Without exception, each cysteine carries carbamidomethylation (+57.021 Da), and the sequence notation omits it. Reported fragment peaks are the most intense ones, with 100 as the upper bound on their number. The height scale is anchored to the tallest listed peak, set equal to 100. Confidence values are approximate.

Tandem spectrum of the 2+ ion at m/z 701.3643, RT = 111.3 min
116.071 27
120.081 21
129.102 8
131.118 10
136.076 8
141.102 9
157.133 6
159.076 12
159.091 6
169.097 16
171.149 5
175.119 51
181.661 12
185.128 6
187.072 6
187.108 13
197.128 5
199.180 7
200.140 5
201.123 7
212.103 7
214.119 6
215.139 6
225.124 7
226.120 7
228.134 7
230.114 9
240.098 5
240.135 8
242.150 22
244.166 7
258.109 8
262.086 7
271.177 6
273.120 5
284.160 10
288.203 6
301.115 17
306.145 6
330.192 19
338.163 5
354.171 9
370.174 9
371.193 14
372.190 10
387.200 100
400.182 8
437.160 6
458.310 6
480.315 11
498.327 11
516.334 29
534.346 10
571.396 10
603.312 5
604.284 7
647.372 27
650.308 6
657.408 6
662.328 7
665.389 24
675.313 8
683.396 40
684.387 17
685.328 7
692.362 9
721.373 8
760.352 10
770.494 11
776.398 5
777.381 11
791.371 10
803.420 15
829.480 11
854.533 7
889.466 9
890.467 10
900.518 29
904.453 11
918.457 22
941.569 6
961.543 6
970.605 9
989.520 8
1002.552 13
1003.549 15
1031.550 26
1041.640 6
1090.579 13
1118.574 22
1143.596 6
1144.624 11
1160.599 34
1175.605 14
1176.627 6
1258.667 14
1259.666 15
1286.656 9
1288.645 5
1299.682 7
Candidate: QELIDSLEEAVR
Match probability: 99%
Modified residues: none; Elemental formula: C59H100N16O23; Theoretical neutral mass: 1400.7147 Da; Precursor error: -0.5 ppm; Share of listed intensity explained: 15%; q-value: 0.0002; Taxon: Mycobacterium tuberculosis; Observed mass: 1400.714 Da
Peak identities:
175.119  y1
603.312  y5
803.420  y7
918.457  y8
1031.550  y9
1144.624  y10
258.109  b2
371.193  b3
240.098  b2-H2O
354.171  b3-NH3
230.114  a2
692.362  precursor-H2O^2
Likely interfering peptide: LQEMAEELAVLR (2+), giving b2 242.150, y2 288.203, y4 458.310, y5 571.396, y7 829.480, y8 900.518, y10 1160.599

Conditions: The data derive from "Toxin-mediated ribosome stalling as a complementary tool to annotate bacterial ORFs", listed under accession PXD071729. Sample: Mycobacterium tuberculosis H37Rv. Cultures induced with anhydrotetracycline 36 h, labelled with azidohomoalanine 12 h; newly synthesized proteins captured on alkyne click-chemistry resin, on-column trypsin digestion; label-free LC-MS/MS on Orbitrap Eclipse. For digestion, trypsin was used. Source instrument: Orbitrap Eclipse.